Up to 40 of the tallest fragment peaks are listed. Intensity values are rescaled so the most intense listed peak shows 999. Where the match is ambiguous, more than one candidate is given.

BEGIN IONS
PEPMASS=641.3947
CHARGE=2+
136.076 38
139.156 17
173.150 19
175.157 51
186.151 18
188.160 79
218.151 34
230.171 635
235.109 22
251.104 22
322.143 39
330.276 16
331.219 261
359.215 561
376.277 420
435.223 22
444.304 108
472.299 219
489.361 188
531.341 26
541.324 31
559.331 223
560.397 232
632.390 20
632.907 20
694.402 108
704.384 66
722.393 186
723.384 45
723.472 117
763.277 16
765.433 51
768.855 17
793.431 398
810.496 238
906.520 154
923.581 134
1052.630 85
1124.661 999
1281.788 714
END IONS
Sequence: (tmt)-EISYAIK(tmt) (prob. 0.99)
Molecular formula: C54[13C]8H102N10[15N]2O16
Monoisotopic mass: 1280.7746 Da
Precursor error: +0.2 ppm
Matched intensity: 77%
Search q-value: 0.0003
Precursor neutral mass: 1280.775 Da
Assignments: p 1281.79; tag ion 230.17; b1 359.22; y1 376.28; b5 793.43; a1 331.22; y5 810.50; y3 560.40; b3 559.33; b2 472.30; y2 489.36; b4 722.39; b6 906.52; y6 923.58; a4 694.40; a2 444.30; b4-H2O 704.38; a5 765.43; internal SYA 322.14; immonium Y 136.08; b3-H2O 541.32; a3 531.34; internal ISYA 435.22; internal SY 251.10; internal YA 235.11; p-H2O++ 632.39

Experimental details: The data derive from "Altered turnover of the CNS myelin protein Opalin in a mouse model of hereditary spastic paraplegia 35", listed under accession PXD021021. Organism(s): Mus musculus. Recorded for this sample: material: brain myelin; mixed conditions: wild type and FA2H knockout at 6, 13 and 17 months. Digest: trypsin. Instrument of acquisition: LTQ Orbitrap Velos. Where isotope peaks gave a fragment's charge, it was converted to its singly charged m/z.